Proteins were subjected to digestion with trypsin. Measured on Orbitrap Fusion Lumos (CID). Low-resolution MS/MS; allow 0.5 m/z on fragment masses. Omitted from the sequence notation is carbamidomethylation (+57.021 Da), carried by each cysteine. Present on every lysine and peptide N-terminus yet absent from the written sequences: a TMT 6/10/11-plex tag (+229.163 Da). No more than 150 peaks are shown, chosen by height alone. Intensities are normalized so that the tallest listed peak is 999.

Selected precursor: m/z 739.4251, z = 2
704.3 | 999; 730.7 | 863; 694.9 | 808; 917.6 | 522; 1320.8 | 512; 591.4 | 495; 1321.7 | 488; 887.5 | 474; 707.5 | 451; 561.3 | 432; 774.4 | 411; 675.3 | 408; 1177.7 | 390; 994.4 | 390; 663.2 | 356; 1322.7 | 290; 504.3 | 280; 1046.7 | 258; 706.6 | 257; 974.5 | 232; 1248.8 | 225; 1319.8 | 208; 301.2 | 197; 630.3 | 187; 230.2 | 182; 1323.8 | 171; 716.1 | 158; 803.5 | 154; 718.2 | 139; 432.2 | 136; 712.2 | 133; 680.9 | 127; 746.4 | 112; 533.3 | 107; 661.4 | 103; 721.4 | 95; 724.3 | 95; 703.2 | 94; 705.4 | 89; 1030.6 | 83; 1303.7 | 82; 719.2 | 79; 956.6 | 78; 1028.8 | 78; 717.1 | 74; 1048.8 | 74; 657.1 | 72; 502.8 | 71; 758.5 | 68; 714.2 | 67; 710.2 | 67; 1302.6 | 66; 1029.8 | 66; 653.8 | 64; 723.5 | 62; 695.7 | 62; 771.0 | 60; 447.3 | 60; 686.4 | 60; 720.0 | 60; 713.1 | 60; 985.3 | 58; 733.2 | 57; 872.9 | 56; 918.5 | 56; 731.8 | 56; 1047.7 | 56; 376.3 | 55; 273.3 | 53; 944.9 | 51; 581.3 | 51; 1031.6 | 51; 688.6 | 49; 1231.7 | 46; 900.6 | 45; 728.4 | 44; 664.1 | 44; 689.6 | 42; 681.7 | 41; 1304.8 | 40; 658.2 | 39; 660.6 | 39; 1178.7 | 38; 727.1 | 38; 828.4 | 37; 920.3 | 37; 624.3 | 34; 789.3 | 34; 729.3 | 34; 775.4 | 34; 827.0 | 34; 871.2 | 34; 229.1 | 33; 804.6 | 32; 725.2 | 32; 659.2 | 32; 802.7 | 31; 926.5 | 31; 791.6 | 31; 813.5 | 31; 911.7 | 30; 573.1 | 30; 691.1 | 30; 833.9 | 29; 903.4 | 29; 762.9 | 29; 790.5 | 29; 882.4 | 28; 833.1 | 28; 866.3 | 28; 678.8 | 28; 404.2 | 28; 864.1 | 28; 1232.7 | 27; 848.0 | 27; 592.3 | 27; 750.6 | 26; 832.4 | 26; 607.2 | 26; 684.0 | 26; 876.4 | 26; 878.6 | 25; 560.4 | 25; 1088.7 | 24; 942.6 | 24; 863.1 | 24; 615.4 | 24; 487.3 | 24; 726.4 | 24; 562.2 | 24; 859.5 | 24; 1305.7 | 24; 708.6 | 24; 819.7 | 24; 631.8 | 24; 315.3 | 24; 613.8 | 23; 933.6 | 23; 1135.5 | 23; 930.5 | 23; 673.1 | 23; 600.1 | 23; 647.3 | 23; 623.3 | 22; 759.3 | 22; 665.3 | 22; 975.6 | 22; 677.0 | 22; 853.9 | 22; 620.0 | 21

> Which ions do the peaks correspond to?
447.3 y2
504.3 y3
591.4 y4
704.3 y5
803.5 y6
917.6 y7
1046.7 y8
1177.7 y9
301.2 b1
432.2 b2
561.3 b3
675.3 b4
774.4 b5
887.5 b6
974.5 b7
694.9 b9^2
487.3 y3-NH3
900.6 y7-NH3
956.6 b7-H2O
273.3 a1
404.2 a2
533.3 a3
746.4 a5
730.7 prec-H2O^2
562.2 b3+i
592.3 y4+i
705.4 y5+i
775.4 b5+i
804.6 y6+i
918.5 y7+i
975.6 b7+i
1047.7 y8+i
1178.7 y9+i

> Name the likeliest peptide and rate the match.
AMENVLSGKA - firm, 99%

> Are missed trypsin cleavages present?
1 skipped, after K9.

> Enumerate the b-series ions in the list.
b1, b2, b3, b4, b5, b6, b7 and b9.

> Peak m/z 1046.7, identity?
That peak, m/z 1046.7, is y8: the last 8 residues (ENVLSGKA), charge 1+.

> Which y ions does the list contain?
y2, y3, y4, y5, y6, y7, y8 and y9.